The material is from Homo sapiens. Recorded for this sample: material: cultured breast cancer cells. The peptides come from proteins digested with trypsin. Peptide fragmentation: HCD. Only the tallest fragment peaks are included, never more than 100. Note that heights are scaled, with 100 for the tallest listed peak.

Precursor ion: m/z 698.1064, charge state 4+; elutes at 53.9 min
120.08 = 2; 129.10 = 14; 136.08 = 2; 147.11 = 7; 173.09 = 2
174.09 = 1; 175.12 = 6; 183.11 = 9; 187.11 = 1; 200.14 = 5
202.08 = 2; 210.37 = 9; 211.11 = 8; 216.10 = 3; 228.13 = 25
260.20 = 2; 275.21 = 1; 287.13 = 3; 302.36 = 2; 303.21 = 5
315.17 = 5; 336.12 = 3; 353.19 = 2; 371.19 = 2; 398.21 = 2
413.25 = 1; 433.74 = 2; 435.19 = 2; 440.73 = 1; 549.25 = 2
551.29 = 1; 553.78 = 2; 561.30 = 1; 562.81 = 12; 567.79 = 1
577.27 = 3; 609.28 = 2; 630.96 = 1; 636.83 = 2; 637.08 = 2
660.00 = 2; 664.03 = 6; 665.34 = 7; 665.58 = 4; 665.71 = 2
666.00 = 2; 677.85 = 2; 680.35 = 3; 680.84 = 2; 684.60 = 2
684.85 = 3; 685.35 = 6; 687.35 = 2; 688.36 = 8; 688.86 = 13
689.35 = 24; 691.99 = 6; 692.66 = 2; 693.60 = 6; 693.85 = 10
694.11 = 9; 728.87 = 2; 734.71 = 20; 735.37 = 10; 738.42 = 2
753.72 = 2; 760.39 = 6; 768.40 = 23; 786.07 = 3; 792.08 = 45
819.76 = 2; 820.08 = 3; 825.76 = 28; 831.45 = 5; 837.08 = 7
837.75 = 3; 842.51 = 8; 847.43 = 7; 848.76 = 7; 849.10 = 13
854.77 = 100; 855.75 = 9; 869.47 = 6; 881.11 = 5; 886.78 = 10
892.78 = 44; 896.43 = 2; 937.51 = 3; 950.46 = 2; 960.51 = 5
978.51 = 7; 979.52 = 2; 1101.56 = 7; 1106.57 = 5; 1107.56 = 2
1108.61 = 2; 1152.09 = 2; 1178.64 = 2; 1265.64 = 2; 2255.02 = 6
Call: INSTATPDQDRDKIKQFAAQEEKR, 99%
Modifications: none
Formula: C117H193N37O42
Calculated mass: 2788.4104 Da
Protein: STE20-like serine/threonine-protein kinase (SLK, Q9H2G2)
Organism: Homo sapiens
Neutral mass: 2788.396 Da
Fragment matches:
- y1, 175.12
- y2, 303.21
- y4, 561.30
- y5, 689.35
- y6, 760.39
- y7, 831.45
- y8, 978.51
- y9, 1106.57
- y9 2+, 553.78
- y12 2+, 738.42
- y16 3+, 664.03
- y18 2+, 1101.56
- y18 3+, 734.71
- y19 2+, 1152.09
- y19 3+, 768.40
- y20 3+, 792.08
- y21 3+, 825.76
- y22 3+, 854.77
- y23 3+, 892.78
- b2, 228.13
- b3, 315.17
- b7, 685.35
- b2-NH3, 211.11
- b4-H2O, 398.21
- a2, 200.14
- precursor-H2O 4+, 693.60
- precursor-NH3 4+, 693.85
- int. TA, 173.09
- int. NS-CO, 174.09
- int. NS, 202.08
- int. TATP, 371.19
- imm. F, 120.08